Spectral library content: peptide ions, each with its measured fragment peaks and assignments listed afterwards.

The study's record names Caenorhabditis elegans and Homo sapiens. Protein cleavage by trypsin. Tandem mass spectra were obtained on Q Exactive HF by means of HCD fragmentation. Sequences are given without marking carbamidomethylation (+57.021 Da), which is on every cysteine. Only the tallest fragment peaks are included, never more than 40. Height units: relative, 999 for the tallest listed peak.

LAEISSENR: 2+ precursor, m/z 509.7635
{72.081, 437}
{84.045, 120} "imm(E-18)"
{84.081, 267}
{86.097, 999} "imm(L/I)"
{87.080, 74}
{101.071, 143}
{102.056, 157} "imm(E)"
{110.072, 463}
{120.081, 274}
{127.087, 84}
{129.102, 433}
{130.086, 201}
{136.076, 171}
{147.113, 437}
{157.134, 249} "a2"
{159.101, 107}
{173.129, 73}
{175.119, 321} "y1"
{185.128, 273} "b2"
{185.165, 230}
{195.088, 87}
{197.128, 104}
{213.160, 73}
{215.139, 99}
{219.149, 175}
{221.129, 76}
{225.098, 97}
{247.144, 138}
{249.123, 87}
{260.197, 162}
{286.103, 83}
{345.201, 78}
{452.221, 91}
{491.312, 110}
{592.271, 169} "y5"
{645.333, 120}
{672.376, 107}
{705.352, 128} "y6"
{774.378, 116}
{834.400, 94} "y7"
Confidence: high

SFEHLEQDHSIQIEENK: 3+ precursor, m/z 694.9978
{147.113, 536} "y1"
{152.057, 461}
{173.129, 307} "internal SI-28"
{175.119, 349}
{185.165, 339}
{197.129, 240}
{199.180, 559}
{201.123, 268} "internal SI"
{207.113, 999} "a2"
{213.160, 284}
{214.155, 177}
{226.119, 280}
{226.155, 174}
{235.108, 279} "b2"
{244.130, 189} "y2-17"
{244.166, 199}
{249.097, 177} "internal EH-18"
{261.155, 433} "y2"
{267.110, 178} "internal EH"
{276.101, 189}
{288.203, 393}
{312.049, 185}
{501.214, 254} "b4"
{548.249, 262}
{562.247, 275} "b9^2"
{596.755, 362} "b10-18^2"
{605.764, 323} "b10^2"
{614.297, 225} "b5"
{632.314, 186} "y5"
{645.323, 213}
{726.334, 438} "b12^2"
{726.825, 289} "y12-17^2"
{743.344, 235} "b6"
{760.374, 205} "y6"
{802.408, 174}
{873.448, 205}
{960.490, 172} "y8"
{986.444, 230}
{1001.530, 214}
{1176.532, 214}
Confidence: high

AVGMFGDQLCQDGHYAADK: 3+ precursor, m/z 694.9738
{143.118, 999} "a2"
{147.113, 200} "y1"
{171.113, 436} "b2"
{175.119, 304}
{186.124, 176}
{187.108, 208}
{200.140, 147} "a3"
{203.066, 215}
{214.119, 131}
{215.140, 165}
{228.135, 740} "b3"
{244.094, 135} "internal DQ"
{244.130, 289} "y2-18"
{262.140, 221} "y2"
{265.118, 176}
{283.177, 173}
{301.114, 197} "internal GDQ"
{317.109, 463}
{320.124, 143} "internal FGD"
{333.177, 221} "y3"
{357.178, 129} "internal DQL"
{389.251, 270}
{402.199, 130}
{404.214, 254} "y4"
{488.320, 179}
{567.281, 209} "y5"
{616.379, 396}
{715.447, 173}
{716.452, 176}
{761.369, 217}
{789.333, 148} "y14^2"
{829.497, 329}
{830.495, 611}
{876.385, 176} "y8"
{884.487, 159}
{958.534, 352}
{959.536, 766}
{1072.624, 182}
{1164.473, 395} "y10"
{1277.559, 151} "y11"
Confidence: high

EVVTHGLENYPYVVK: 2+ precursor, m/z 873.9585
{120.081, 640}
{129.103, 782} "y1-18"
{130.086, 467} "y1-17"
{136.076, 434} "imm(Y)"
{147.113, 999} "y1"
{159.092, 488}
{175.120, 424}
{183.149, 449}
{201.123, 387} "a2"
{209.103, 236}
{211.143, 415}
{229.118, 467} "b2"
{231.113, 290}
{246.181, 304} "y2"
{248.140, 330}
{256.145, 366}
{260.197, 226}
{261.123, 232}
{262.142, 480}
{276.135, 211}
{284.140, 424}
{300.156, 253} "internal GLE"
{324.130, 386}
{557.269, 199}
{558.258, 196}
{623.303, 201} "b6"
{623.810, 565}
{811.385, 409}
{816.847, 346}
{856.474, 197}
{865.428, 269} "b8"
{979.467, 200} "b9"
{1028.540, 250}
{1100.523, 270}
{1142.550, 294} "b10"
{1181.611, 268} "y10"
{1220.522, 265}
{1246.611, 288}
{1349.579, 353}
{1535.650, 296}
Confidence: high

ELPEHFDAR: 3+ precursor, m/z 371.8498
{84.045, 225} "imm(E-18)"
{84.081, 210}
{86.097, 999} "imm(L/I)"
{91.058, 164}
{101.071, 93}
{102.055, 138} "a1"
{110.072, 387} "imm(H)"
{120.081, 375} "imm(F)"
{129.066, 145}
{129.102, 346}
{130.087, 252}
{136.076, 400}
{143.118, 867}
{147.113, 373}
{171.113, 240}
{175.119, 233} "y1"
{187.108, 175}
{197.129, 524}
{199.108, 166}
{215.139, 329} "a2"
{246.156, 616} "y2"
{246.182, 93}
{249.099, 86}
{249.160, 147}
{285.010, 100}
{286.010, 235}
{291.141, 129} "y7^3"
{323.159, 285} "y5^2"
{354.126, 97}
{356.071, 257}
{361.183, 136} "y3"
{378.674, 101} "y6-18^2"
{436.207, 90} "y7^2"
{463.769, 176}
{466.268, 113}
{484.215, 83}
{508.252, 172} "y4"
{573.373, 271}
{575.340, 90}
{645.310, 149} "y5"
Confidence: high